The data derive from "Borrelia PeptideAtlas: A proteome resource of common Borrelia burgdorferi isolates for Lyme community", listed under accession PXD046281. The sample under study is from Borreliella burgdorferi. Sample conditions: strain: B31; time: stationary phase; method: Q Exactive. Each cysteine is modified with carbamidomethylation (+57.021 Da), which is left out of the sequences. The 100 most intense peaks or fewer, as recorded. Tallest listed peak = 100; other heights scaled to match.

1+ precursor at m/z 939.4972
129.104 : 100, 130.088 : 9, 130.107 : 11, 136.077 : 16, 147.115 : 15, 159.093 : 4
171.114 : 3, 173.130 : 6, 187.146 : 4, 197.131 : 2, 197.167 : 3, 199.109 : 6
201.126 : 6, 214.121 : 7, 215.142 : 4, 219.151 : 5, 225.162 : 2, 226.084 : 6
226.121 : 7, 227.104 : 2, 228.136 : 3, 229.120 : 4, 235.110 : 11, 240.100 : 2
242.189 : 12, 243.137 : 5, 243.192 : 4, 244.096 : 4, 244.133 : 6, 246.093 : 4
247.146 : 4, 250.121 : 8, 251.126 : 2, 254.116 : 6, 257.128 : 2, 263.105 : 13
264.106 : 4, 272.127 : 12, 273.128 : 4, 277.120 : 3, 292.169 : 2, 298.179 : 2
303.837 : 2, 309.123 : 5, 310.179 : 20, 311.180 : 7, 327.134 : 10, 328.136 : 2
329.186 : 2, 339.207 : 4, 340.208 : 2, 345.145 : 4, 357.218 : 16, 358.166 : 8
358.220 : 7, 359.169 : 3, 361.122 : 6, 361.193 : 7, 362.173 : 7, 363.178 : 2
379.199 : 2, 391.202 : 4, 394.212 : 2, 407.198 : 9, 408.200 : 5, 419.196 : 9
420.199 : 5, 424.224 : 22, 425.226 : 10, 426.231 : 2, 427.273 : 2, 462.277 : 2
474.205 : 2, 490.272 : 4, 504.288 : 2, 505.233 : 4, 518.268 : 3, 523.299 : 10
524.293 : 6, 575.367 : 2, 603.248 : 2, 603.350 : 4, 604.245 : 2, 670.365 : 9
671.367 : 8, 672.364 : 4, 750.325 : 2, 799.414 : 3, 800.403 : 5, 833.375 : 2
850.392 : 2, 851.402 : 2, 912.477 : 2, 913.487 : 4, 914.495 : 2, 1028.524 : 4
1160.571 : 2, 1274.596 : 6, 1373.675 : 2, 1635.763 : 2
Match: no confident match